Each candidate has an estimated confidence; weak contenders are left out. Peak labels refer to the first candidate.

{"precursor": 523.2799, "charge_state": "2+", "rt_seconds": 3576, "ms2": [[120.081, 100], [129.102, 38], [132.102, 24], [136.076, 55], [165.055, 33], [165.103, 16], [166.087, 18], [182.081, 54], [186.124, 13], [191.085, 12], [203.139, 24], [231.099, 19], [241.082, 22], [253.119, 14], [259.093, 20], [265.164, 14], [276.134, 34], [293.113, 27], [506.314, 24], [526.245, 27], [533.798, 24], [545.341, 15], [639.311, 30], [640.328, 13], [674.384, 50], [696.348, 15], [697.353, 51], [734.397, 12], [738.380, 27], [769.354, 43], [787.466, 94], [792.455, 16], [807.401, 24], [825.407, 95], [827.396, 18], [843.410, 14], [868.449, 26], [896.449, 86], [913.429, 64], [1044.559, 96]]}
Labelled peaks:
ion	m/z
y1	132.102
y2	203.139
y5	545.341
y6	674.384
y7	787.466
b2	259.093
b2-H2O	241.082
b5-H2O	639.311
b6-H2O	738.380
b7-H2O	825.407
b8-H2O	896.449
a2	231.099
Rank 1: EELERVSAL [99%]
Precursor mass error: +0.1 ppm; Bond coverage: 5 of 8; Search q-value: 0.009; Observed mass: 1044.545 Da

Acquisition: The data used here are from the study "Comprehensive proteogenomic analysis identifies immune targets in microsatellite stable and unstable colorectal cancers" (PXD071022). The sample under study is from Homo sapiens. Sample preparation did not include digestion with a protease. MS/MS acquired on Orbitrap Ascend.